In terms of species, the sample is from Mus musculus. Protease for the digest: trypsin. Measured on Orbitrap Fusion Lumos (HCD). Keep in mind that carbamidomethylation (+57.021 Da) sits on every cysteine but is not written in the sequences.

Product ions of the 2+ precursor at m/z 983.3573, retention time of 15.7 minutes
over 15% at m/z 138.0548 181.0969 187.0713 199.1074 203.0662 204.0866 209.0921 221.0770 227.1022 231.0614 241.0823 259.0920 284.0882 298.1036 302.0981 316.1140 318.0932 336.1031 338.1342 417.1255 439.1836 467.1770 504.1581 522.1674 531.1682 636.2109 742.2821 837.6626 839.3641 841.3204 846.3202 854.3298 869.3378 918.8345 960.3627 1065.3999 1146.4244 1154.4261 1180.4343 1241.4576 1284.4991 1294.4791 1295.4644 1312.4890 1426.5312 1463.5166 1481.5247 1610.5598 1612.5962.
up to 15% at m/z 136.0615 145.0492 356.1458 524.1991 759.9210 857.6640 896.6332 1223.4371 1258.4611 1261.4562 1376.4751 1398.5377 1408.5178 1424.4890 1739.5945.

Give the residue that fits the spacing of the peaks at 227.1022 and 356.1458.
Here the gap is 129.0436, a match for glutamate (E) with its residue mass of 129.0426.

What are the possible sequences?
* EPEEGEDDRDSANGEDDS (0.99)

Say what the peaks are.
187.0713 int(EG), 199.1074 a(2), 203.0662 y(2)-H2O, 209.0921 b(2)-H2O, 221.0770 y(2), 227.1022 b(2), 231.0614 int(DD), 241.0823 int(EE-H2O), 259.0920 int(EE), 284.0882 int(GED-H2O), 298.1036 int(EEG-H2O), 302.0981 int(GED), 316.1140 int(EEG), 318.0932 y(3)-H2O, 336.1031 y(3), 338.1342 b(3)-H2O, 356.1458 b(3), 417.1255 int(GEDD), 467.1770 b(4)-H2O, 504.1581 y(5)-H2O, 522.1674 y(5), 524.1991 b(5)-H2O, 636.2109 y(6), 742.2821 b(14)-H2O++, 918.8345 y(17)++, 1065.3999 y(10), 1154.4261 b(10)-H2O, 1180.4343 y(11), 1241.4576 b(11)-H2O, 1295.4644 y(12), 1312.4890 b(12)-H2O, 1424.4890 y(13), 1426.5312 b(13)-H2O, 1463.5166 y(14)-H2O, 1481.5247 y(14), 1610.5598 y(15), 1612.5962 b(15)-H2O, 1739.5945 y(16)

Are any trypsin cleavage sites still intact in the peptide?
No cut occurred after R9, so the count is 1.

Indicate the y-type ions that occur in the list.
y2, y3, y5, y6, y10, y11, y12, y13, y14, y15, y16 and y17.